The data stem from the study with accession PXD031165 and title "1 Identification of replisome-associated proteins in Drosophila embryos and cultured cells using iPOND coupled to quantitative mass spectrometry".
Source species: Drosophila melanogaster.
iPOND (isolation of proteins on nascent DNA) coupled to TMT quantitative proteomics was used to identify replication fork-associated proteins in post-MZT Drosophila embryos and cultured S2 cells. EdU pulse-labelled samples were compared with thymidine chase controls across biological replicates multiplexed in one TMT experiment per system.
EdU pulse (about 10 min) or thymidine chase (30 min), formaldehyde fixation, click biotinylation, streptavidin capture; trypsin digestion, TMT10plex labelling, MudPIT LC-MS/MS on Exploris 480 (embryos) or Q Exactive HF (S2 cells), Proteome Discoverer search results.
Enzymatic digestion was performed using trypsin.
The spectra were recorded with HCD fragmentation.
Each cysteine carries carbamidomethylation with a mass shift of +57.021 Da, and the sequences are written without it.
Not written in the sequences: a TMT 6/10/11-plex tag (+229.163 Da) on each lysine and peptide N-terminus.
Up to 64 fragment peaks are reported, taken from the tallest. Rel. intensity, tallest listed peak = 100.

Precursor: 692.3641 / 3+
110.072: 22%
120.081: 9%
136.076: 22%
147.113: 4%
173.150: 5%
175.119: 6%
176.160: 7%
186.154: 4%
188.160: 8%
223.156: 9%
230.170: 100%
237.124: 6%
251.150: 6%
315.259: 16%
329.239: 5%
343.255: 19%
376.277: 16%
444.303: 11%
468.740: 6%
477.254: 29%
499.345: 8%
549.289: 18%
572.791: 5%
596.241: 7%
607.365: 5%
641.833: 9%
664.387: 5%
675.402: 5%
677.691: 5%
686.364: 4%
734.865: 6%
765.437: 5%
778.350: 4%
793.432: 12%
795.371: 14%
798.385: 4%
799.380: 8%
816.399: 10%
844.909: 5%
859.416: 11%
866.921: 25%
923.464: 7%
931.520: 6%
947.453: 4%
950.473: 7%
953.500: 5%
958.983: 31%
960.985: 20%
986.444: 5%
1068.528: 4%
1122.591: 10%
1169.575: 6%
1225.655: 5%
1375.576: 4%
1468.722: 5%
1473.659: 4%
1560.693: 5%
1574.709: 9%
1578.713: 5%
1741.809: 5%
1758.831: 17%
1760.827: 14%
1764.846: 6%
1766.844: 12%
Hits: unidentified